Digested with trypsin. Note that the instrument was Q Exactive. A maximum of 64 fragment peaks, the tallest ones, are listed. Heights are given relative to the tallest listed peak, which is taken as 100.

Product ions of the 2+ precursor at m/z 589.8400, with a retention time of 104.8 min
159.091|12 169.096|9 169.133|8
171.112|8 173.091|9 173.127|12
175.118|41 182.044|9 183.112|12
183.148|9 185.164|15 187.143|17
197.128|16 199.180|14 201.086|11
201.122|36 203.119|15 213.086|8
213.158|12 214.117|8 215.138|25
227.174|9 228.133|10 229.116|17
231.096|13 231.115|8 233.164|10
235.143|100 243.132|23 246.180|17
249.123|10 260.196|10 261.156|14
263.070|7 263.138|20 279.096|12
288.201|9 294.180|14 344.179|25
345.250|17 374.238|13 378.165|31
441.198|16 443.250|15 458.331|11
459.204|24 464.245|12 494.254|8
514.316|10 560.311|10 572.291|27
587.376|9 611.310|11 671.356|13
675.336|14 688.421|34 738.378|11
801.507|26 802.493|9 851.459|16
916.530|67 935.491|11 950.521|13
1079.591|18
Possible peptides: unknown